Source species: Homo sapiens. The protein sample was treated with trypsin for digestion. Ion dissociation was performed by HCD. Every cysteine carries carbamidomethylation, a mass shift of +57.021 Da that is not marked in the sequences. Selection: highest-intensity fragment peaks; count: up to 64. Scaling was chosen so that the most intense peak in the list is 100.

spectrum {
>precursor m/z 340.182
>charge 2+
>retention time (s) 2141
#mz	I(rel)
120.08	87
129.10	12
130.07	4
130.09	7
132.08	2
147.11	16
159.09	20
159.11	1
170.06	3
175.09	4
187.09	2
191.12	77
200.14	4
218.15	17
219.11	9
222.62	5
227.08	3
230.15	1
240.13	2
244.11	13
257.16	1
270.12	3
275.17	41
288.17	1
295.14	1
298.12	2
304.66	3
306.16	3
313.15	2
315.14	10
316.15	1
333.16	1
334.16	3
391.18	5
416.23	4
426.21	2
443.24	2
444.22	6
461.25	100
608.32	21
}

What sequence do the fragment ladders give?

A precursor at m/z 340.182 with charge 2+ means a neutral mass of 678.349 Da.

y series (read from the C-terminus; start 19.018, water plus a proton):
y1 147.11: +128.09 = K
y2 218.15: +71.04 = A
y3 275.17: +57.02 = G
y4 461.25: +186.08 = W
y5 608.32: +147.07 = F
From: last y ion; to: whole peptide (MH+); difference: 71.04 = A

Peptide match AFWGAK; calc. mass 678.349 Da.

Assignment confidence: high
Peak annotations:
* 120.08 = Imm-F
* 129.10 = y1-H2O
* 130.09 = y1-NH3
* 147.11 = y1
* 159.09 = Imm-W
* 191.12 = a2
* 200.14 = y2-H2O
* 218.15 = y2
* 219.11 = b2
* 222.62 = y4-NH3++
* 244.11 = int(WG)
* 257.16 = y3-H2O
* 275.17 = y3
* 304.66 = y5++
* 306.16 = int(FW-CO)
* 315.14 = int(WGA)
* 334.16 = int(FW)
* 391.18 = int(FWG)
* 443.24 = y4-H2O
* 444.22 = y4-NH3
* 461.25 = y4
* 608.32 = y5